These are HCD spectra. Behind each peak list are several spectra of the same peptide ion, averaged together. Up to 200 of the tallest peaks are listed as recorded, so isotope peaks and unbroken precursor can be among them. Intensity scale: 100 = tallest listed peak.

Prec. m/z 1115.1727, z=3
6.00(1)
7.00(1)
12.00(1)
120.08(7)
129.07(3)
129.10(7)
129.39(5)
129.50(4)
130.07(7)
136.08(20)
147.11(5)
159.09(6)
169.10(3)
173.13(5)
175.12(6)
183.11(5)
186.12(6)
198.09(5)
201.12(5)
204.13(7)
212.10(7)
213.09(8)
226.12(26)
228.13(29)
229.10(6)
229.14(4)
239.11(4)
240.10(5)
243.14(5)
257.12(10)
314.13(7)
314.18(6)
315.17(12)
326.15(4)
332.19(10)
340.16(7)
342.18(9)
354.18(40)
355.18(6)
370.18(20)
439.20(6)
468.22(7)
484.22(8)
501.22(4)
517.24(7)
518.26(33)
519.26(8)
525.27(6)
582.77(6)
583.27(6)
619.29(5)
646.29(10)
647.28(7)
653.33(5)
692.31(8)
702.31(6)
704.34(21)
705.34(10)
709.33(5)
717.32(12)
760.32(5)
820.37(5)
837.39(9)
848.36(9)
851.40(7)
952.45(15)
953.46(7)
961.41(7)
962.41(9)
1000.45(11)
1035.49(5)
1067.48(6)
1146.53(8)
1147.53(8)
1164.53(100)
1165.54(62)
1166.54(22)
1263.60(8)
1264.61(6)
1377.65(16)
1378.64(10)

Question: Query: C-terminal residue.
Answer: That is lysine (K).

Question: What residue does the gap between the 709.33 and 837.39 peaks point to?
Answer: The gap comes to 128.06. The residue that fits is glutamine (Q), residue mass 128.06.

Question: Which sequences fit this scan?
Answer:
  C(+39.99)LINPQQYEAM(+15.99)YQQSINVPDTFWGEQGK (0.99)

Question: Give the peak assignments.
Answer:
mz,ion
120.08,imm(F)
129.10,y1-H2O
136.08,imm(Y)
147.11,y1
159.09,imm(W)
173.13,int SI-CO
183.11,int SI-H2O
186.12,y2-H2O
201.12,int SI
204.13,y2
212.10,int NP
213.09,int PD
226.12,int PQ
228.13,int IN
229.10,a2
229.14,int IN 13C
257.12,int QQ
314.13,int PDT
314.18,y3-H2O
315.17,y3-NH3
332.19,y3
340.16,int NPQ
342.18,a3
354.18,int PQQ
355.18,int PQQ 13C
370.18,b3
468.22,y8-NH3 2+
484.22,b4
517.24,int PQQY
518.26,y5
519.26,y5 13C
582.77,y10 2+
583.27,y10 2+ 13C
646.29,int PQQYE
647.28,int PDTFW
692.31,b6-NH3
704.34,y6
705.34,y6 13C
709.33,b6
717.32,int PQQYEA
820.37,b7-NH3
837.39,b7
851.40,y7
952.45,y8
953.46,y8 13C
1000.45,b8
1067.48,y9
1146.53,y10-H2O
1147.53,y10-H2O 13C
1164.53,y10
1165.54,y10 13C
1166.54,y10 13C2
1263.60,y11
1264.61,y11 13C
1377.65,y12
1378.64,y12 13C